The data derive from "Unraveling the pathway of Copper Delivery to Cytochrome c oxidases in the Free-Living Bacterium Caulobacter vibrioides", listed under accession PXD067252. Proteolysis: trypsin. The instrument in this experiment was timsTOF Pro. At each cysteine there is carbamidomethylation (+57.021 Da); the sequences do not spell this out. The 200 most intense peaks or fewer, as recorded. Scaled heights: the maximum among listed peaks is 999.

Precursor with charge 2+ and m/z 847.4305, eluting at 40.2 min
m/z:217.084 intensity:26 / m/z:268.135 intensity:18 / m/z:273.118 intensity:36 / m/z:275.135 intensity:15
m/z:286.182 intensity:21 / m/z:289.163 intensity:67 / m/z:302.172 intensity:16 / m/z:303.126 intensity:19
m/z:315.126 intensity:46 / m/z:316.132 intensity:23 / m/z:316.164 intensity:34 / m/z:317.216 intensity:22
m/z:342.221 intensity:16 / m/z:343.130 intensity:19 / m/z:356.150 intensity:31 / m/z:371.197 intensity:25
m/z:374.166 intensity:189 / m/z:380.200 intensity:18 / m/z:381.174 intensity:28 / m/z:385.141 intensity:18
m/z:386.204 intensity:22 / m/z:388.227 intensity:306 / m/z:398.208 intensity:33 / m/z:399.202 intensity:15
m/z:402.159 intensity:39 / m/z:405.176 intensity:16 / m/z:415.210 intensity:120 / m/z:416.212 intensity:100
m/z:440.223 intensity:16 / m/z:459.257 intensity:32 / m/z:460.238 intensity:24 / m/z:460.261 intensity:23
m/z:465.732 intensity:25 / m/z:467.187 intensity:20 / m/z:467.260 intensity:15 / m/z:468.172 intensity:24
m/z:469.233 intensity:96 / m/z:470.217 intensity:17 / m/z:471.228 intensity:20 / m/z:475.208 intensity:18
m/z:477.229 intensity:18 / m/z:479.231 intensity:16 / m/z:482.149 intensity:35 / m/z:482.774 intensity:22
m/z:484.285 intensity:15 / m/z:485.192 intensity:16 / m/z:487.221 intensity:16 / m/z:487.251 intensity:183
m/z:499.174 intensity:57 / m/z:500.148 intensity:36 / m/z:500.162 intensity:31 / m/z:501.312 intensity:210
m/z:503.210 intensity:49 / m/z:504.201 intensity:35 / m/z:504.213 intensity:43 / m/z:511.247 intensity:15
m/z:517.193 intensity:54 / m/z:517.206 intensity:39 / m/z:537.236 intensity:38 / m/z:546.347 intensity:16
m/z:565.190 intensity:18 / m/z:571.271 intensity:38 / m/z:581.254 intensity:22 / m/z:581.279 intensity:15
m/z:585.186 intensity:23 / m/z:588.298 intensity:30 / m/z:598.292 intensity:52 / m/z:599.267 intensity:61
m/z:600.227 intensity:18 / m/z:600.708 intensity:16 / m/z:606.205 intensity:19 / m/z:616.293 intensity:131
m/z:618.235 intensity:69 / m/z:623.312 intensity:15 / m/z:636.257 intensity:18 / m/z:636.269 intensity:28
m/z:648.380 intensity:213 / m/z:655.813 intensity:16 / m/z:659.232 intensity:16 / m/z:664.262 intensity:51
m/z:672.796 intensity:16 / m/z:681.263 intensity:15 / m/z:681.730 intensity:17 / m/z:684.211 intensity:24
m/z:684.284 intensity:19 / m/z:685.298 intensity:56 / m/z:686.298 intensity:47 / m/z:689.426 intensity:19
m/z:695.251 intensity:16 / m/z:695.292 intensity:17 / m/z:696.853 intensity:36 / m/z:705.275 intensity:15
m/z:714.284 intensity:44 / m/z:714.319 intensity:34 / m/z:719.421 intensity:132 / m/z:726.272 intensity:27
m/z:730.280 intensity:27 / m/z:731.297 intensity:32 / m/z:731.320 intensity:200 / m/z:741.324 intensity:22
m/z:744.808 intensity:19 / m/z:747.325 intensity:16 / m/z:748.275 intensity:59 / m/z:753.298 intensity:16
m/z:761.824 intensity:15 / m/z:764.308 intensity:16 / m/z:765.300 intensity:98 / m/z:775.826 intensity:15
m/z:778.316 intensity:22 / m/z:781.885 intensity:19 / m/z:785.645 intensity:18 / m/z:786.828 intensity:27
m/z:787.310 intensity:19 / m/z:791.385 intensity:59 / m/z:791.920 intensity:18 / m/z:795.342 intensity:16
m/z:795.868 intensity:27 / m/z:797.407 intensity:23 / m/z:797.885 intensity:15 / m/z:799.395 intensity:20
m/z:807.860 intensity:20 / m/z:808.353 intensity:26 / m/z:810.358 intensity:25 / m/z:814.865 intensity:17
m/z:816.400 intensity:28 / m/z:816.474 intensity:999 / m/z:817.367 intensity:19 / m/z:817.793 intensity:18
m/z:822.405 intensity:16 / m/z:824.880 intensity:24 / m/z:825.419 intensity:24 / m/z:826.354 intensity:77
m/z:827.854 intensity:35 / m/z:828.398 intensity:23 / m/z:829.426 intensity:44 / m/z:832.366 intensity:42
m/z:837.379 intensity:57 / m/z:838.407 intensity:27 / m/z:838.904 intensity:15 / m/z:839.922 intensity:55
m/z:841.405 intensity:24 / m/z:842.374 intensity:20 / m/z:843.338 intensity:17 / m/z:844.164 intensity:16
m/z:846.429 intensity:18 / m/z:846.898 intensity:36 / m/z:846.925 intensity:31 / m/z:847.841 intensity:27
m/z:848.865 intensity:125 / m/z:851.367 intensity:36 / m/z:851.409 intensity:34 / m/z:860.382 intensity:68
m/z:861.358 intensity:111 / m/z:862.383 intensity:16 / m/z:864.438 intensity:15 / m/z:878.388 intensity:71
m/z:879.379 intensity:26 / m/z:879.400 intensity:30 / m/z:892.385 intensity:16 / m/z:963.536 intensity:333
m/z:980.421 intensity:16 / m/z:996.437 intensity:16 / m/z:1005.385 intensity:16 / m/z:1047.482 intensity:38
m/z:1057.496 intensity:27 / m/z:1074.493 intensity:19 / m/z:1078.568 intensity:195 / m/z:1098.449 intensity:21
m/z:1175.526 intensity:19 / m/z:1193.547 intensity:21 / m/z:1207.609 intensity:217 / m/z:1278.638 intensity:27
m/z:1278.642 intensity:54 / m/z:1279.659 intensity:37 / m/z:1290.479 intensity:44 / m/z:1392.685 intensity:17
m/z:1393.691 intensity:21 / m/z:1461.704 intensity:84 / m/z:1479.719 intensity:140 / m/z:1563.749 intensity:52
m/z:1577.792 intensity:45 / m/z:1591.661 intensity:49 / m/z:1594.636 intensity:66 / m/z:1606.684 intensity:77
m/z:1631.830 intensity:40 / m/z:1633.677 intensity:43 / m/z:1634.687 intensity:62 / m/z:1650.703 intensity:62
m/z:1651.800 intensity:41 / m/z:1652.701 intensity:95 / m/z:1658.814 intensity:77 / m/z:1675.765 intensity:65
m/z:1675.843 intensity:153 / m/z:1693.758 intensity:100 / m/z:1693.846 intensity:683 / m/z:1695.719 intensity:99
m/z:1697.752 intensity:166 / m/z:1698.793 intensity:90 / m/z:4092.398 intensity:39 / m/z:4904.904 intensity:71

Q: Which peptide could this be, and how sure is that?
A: ITSNAEDFPAFIVNR
Match confidence: 0.99

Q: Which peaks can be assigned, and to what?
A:
289.163 → y2
388.227 → y3
501.312 → y4
648.380 → y5
719.421 → y6
816.474 → y7
963.536 → y8
1078.568 → y9
1207.609 → y10
1278.642 → y11
1392.685 → y12
696.853 → y12^2
1479.719 → y13
302.172 → b3
487.251 → b5
616.293 → b6
731.320 → b7
878.388 → b8
1193.547 → b11
371.197 → y3-17
484.285 → y4-17
1461.704 → y13-18
1563.749 → y14-17
781.885 → y14-18^2
398.208 → b4-18
469.233 → b5-18
470.217 → b5-17
598.292 → b6-18
599.267 → b6-17
714.284 → b7-17
860.382 → b8-18
861.358 → b8-17
1175.526 → b11-18
459.257 → a5
588.298 → a6
1693.846 → precursor
273.118 → int SNA
316.164 → int FPA
374.166 → int TSNA
402.159 → int SNAE
1393.691 → y12 13C

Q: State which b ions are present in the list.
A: b3, b5, b6, b7, b8 and b11.

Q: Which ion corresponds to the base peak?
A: The ion at m/z 816.474 is y7, corresponding to the last 7 residues (PAFIVNR), charge 1+.